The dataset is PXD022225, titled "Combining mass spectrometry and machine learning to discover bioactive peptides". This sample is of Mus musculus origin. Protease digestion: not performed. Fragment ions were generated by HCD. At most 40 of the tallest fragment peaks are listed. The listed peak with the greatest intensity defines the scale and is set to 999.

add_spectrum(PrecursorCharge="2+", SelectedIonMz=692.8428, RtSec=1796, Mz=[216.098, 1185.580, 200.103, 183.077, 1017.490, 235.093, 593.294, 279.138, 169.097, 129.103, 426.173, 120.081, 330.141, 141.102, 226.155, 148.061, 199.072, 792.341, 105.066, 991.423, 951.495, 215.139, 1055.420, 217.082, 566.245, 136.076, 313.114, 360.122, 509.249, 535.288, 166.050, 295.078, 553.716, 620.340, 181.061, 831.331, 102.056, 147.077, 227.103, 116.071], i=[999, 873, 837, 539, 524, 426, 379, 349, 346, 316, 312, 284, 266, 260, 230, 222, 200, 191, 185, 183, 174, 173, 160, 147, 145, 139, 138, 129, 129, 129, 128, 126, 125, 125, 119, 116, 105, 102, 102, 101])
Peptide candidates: {"AQPAPKPEPSFSE": "99%"}
Modifications: none; Error: +2.9 ppm; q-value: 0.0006; Stretches of unproven order: A1-Q2, P3-A4, P5-K6, P7-E8, P9-F11
Ions assigned:
- 148.061: y1
- 235.093: y2
- 566.245: y5
- 792.341: y7
- 1017.490: y9
- 509.249: y9++
- 1185.580: y11
- 593.294: y11++
- 200.103: b2
- 217.082: y2-H2O
- 183.077: b2-NH3
- 141.102: int. PA-CO
- 169.097: int. PA
- 226.155: int. PK
- 227.103: int. PE
- 620.340: int. PAPKPE
- 102.056: imm E
- 120.081: imm F